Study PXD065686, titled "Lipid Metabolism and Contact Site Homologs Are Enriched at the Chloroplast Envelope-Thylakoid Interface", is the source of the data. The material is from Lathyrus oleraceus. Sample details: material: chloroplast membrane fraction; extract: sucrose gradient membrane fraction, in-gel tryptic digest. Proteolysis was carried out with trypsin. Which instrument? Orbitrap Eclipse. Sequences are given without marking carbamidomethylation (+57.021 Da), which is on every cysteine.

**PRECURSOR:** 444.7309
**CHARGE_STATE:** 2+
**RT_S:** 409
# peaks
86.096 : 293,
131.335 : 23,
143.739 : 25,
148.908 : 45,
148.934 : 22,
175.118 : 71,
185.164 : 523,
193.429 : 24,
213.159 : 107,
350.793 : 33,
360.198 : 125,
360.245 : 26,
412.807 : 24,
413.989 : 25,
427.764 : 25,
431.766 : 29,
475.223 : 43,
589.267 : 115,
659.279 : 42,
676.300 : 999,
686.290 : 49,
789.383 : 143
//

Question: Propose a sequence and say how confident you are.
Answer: VLSNDNAR
Match probability: 99%
Could also be: none

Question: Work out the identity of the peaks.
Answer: 86.096 imm L/I, 175.118 y1, 185.164 a2, 213.159 b2, 360.198 y3, 475.223 y4, 589.267 y5, 659.279 y6-NH3, 676.300 y6, 789.383 y7

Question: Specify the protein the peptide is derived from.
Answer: RuBisCO large subunit-binding protein subunit beta, chloroplastic (KIW84_060500, A0A9D4W1M3, Pisum sativum), residues 517 to 524.

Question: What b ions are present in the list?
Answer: b2.